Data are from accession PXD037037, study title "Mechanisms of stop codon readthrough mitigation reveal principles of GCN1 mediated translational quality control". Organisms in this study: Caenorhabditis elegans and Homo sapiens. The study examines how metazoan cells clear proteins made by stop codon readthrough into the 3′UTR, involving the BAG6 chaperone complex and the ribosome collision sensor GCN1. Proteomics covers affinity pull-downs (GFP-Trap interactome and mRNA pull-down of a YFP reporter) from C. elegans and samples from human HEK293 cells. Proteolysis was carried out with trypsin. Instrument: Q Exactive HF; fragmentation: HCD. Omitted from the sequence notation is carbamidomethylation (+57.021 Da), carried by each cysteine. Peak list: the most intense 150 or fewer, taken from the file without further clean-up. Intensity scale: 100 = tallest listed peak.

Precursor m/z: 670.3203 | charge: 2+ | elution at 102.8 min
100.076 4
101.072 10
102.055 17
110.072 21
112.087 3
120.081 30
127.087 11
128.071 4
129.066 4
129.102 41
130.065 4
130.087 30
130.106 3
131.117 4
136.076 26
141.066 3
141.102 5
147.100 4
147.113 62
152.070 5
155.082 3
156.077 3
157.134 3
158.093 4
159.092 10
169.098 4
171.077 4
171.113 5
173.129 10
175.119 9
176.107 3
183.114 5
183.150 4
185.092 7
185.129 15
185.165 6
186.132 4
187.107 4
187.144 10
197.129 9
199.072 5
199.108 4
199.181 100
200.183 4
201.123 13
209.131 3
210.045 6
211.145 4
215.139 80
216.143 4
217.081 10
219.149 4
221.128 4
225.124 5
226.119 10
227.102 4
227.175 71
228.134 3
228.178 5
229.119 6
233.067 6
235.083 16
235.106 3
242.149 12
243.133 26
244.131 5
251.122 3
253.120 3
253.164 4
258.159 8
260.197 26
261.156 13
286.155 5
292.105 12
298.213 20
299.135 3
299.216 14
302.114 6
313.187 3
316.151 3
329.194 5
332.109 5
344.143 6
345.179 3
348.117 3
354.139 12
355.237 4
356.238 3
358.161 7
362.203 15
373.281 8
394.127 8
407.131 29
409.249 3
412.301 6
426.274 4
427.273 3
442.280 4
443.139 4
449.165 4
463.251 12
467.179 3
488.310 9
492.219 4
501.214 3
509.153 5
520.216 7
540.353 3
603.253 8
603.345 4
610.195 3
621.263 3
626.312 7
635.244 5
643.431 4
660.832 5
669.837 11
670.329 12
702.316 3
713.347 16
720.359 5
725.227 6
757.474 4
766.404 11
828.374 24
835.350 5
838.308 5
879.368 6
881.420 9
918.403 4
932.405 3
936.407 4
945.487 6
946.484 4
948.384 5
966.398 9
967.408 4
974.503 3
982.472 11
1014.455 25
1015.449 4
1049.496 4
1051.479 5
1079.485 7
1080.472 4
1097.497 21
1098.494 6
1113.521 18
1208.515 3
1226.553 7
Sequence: LEDTDYDDLLK, probability 99%
Modified residues: none
Formula: C58H90N12O24
Calculated mass: 1338.6191 Da
Precursor error: +5.2 ppm
Explained intensity: 31%
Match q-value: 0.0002
Protein: Guanosine-3',5'-bis(diphosphate) 3'-pyrophosphohydrolase MESH1 (CELE_ZK909.3, O18307)
Residues: 33-43
Neutral mass: 1338.626 Da
Fragment assignments:
147.11  y1
260.20  y2
373.28  y3
488.31  y4
603.35  y5
766.40  y6
881.42  y7
982.47  y8
1097.50  y9
1226.55  y10
243.13  b2
358.16  b3
129.10  y1-18
130.09  y1-17
1079.49  y9-18
1080.47  y9-17
1208.52  y10-18
225.12  b2-18
215.14  a2
332.11  internal DTD
344.14  internal DDL
394.13  internal DYD
509.15  internal DYDD
102.06  imm(E)
136.08  imm(Y)
130.11  y1-18 isotope
216.14  a2 isotope
1098.49  y9 isotope